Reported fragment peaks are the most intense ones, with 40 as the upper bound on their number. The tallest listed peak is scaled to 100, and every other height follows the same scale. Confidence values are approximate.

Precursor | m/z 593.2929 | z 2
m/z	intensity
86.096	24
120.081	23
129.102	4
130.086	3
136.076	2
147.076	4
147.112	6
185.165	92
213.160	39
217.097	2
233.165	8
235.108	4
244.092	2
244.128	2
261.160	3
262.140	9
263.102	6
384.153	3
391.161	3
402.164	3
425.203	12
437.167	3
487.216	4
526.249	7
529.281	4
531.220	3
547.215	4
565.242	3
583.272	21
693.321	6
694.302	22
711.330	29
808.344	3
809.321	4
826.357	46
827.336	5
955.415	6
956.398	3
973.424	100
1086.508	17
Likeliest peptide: VLFDQGTYDK (confidence 99%)
Chemical formula: C54H80N12O18; Error: -0.1 ppm; Intensity explained: 94%; Bonds covered: 9 of 9; Termini: one end was not made by the enzyme; Residues the ladder does not order: none
Assigned peaks: 86.10 -> immonium L/I, 120.08 -> immonium F, 129.10 -> y_1-H2O, 130.09 -> y_1-NH3, 136.08 -> immonium Y, 147.11 -> y_1, 185.17 -> a_2, 213.16 -> b_2, 233.17 -> internal LF-CO, 235.11 -> internal FD-CO, 244.09 -> internal DQ, 244.13 -> y_2-H2O, 261.16 -> internal LF, 262.14 -> y_2, 263.10 -> internal FD, 391.16 -> internal FDQ, 402.16 -> internal DQGT, 425.20 -> y_3, 437.17 -> internal GTYD, 487.22 -> y_8^2, 526.25 -> y_4, 583.27 -> y_5, 693.32 -> y_6-H2O, 694.30 -> y_6-NH3, 711.33 -> y_6, 808.34 -> y_7-H2O, 826.36 -> y_7, 955.42 -> y_8-H2O, 956.40 -> y_8-NH3, 973.42 -> y_8, 1086.51 -> y_9

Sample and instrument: Taxon: Arabidopsis thaliana. Recorded for this sample: genotype: DCS2 overexpression (YFP tag); treatment: immunoprecipitation bait DCS2 (YFP tag). Peptides were generated by digestion with trypsin. MS/MS on Orbitrap Fusion, fragmentation by HCD.